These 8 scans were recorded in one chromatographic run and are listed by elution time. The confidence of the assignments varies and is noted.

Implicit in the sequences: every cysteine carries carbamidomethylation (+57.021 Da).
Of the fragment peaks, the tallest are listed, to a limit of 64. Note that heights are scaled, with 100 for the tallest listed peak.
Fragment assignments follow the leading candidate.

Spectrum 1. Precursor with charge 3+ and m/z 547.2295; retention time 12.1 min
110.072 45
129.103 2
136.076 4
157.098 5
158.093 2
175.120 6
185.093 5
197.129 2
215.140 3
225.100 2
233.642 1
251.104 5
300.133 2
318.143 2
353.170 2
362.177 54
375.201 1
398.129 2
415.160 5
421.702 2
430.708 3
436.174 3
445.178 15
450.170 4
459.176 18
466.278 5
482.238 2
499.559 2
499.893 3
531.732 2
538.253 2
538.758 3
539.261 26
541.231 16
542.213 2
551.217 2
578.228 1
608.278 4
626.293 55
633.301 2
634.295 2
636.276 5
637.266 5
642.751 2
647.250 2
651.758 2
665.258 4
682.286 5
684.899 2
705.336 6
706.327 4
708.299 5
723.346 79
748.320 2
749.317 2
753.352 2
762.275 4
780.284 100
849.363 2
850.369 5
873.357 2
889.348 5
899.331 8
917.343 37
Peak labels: 110.072 [immonium H], 136.076 [immonium Y], 157.098 [internal-PS-CO], 158.093 [y1-NH3+], 175.120 [y1+], 185.093 [internal-PS], 251.104 [internal-YS], 300.133 [b2+], 353.170 [y7-H2O++], 362.177 [y7++], 398.129 [b3-NH3+], 415.160 [b3+], 421.702 [y8-H2O++], 430.708 [y8++], 450.170 [b7-H2O++], 459.176 [b7++], 482.238 [y4+], 499.559 [y13+++], 499.893 [y13+++ isotope], 531.732 [y10++], 539.261 [y5+], 541.231 [precursor-H2O+++], 542.213 [b9-H2O++], 551.217 [b9++], 578.228 [b4+], 608.278 [y6-H2O+], 626.293 [y6+], 637.266 [a5+], 642.751 [b12-H2O++], 647.250 [b5-H2O+], 651.758 [b12++], 665.258 [b5+], 705.336 [y7-H2O+], 706.327 [y7-NH3+], 723.346 [y7+], 762.275 [b6-H2O+], 780.284 [b6+], 889.348 [a7+], 899.331 [b7-H2O+], 917.343 [b7+]
ID: (fo)-DRDYSDHPSGGSYR, 0.90
Modifications: formylation on the N-terminus; Share of listed intensity explained: 88%; Order not fixed by the main ion series: G11-S12

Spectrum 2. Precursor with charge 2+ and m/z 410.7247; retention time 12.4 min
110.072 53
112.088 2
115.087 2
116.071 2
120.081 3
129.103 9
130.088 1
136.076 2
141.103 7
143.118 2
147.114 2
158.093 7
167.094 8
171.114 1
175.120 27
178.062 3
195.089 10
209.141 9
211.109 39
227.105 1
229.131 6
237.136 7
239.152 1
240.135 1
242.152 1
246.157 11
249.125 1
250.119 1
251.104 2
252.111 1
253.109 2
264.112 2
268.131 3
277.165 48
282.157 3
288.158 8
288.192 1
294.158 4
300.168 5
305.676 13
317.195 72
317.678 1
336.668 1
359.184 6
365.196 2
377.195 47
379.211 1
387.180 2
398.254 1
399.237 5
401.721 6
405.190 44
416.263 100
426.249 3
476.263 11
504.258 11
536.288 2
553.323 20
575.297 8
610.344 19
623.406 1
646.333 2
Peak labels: 110.072 [immonium H], 112.088 [immonium R-NH3], 143.118 [internal-VA-CO], 158.093 [y1-NH3+], 167.094 [internal-GH-CO], 171.114 [internal-VA], 175.120 [y1+], 195.089 [internal-GH], 209.141 [internal-HV-CO], 211.109 [b2+], 229.131 [y2-NH3+], 237.136 [internal-HV], 240.135 [a3+], 242.152 [internal-VAA], 246.157 [y2+], 250.119 [b3-H2O+], 251.104 [b3-NH3+], 268.131 [b3+], 277.165 [y5++], 294.158 [internal-GHV], 300.168 [y3-NH3+], 305.676 [y6++], 317.195 [y3+], 365.196 [internal-GHVA], 377.195 [a4+], 379.211 [internal-HVAA], 387.180 [b4-H2O+], 398.254 [y4-H2O+], 399.237 [y4-NH3+], 401.721 [precursor-H2O++], 405.190 [b4+], 416.263 [y4+], 476.263 [a5+], 504.258 [b5+], 553.323 [y5+], 575.297 [b6+], 610.344 [y6+], 646.333 [b7+]
ID: IN(-nh3)GHVAAR, 0.75

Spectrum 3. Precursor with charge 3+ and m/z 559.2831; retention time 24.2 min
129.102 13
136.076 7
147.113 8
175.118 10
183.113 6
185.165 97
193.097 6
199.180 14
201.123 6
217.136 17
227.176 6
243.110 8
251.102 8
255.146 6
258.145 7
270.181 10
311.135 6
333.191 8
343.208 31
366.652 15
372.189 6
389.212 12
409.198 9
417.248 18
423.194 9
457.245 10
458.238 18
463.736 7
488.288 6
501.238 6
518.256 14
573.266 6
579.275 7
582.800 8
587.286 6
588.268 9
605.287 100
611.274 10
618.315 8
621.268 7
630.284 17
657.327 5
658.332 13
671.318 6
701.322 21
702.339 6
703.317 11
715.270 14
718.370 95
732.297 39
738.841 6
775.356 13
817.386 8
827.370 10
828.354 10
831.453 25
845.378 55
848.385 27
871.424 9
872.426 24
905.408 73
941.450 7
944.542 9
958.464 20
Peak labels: no ion series assigned
ID: not identified

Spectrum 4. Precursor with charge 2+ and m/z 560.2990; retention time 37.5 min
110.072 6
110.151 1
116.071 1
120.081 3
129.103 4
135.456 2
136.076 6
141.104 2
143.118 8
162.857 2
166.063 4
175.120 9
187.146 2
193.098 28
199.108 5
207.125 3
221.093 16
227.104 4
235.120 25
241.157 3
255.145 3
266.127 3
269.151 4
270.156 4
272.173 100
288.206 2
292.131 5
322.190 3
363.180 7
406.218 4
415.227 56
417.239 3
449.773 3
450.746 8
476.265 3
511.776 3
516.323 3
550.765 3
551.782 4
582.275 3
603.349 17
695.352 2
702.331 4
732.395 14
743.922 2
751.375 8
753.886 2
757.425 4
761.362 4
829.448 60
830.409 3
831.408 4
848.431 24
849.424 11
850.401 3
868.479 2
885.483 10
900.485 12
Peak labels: 110.072 [immonium H], 175.120 [y1+], 207.125 [a2+], 235.120 [b2+], 255.145 [y2-NH3+], 270.156 [y5-H2O++], 272.173 [y2+], 363.180 [b3+], 476.265 [b4+], 511.776 [y9++], 757.425 [y7+], 831.408 [b8-NH3+], 848.431 [b8+], 885.483 [y8+]
ID: PHQLSGLDPR, 0.99
Modifications: none; Share of listed intensity explained: 37%; Species: Homo sapiens; Order not fixed by the main ion series: S5-D8

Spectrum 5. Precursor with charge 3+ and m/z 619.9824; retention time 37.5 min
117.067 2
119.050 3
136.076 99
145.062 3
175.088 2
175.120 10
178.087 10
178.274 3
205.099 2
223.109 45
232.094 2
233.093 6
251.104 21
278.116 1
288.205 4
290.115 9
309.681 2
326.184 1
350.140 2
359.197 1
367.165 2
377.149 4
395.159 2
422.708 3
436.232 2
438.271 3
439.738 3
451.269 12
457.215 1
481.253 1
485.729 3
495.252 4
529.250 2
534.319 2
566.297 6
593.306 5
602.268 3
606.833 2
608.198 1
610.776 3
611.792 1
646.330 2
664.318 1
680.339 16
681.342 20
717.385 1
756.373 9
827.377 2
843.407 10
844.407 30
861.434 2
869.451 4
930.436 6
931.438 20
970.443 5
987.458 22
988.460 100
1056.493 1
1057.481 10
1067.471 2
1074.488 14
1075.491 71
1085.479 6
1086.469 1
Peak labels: no ion series assigned
ID: none found

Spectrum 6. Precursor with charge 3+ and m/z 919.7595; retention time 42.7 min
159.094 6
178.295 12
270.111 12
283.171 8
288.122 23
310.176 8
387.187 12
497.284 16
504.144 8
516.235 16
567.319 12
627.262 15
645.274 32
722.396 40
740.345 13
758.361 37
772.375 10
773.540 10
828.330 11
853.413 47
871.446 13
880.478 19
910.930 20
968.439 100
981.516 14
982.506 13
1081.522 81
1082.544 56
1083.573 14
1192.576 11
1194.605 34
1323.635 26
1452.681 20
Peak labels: 497.284 [y4+], 722.396 [y6+], 828.330 [b7-H2O+], 981.516 [y9+], 1192.576 [y21++]
ID: EAGDFYYM(ox)AGNKDPVTTGTPQPPQR selected as M+1, 0.90
Modifications: oxidation on M8; Share of listed intensity explained: 12%; Species: Homo sapiens; Order not fixed by the main ion series: E1-D4, F5-T16, T17-T19, P20-Q21, P22-R25

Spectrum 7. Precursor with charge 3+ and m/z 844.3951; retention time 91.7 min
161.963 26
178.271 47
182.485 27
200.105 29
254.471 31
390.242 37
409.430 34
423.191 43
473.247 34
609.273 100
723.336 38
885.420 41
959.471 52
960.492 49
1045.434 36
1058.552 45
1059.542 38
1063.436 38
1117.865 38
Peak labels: 200.105 [internal-AQ], 423.191 [y3+], 609.273 [y4+], 885.420 [y6+], 959.471 [b9+], 1045.434 [y7+], 1058.552 [b10+]
ID: LPFLDSQTGVAQNNCYIWM(ox)EK selected as M+1, 0.80

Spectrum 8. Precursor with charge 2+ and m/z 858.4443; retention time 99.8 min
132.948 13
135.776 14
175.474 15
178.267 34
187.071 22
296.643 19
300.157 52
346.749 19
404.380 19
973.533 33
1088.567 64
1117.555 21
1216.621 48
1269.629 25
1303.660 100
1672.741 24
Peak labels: 187.071 [b2+], 300.157 [b3+], 973.533 [y9+], 1088.567 [y10+], 1216.621 [y11+], 1303.660 [y12+]
ID: EGLISQDGS(fo)SLEALLR, 0.20; alternatively EGLISQDGSS(fo)LEALLR, 0.20
The doubt is over which residue is modified.

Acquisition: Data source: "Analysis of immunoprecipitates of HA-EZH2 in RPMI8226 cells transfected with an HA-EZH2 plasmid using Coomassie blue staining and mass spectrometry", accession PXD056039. Sample organism: Homo sapiens. Digestion: trypsin. The instrument in this experiment was LTQ Orbitrap; ions were fragmented by HCD.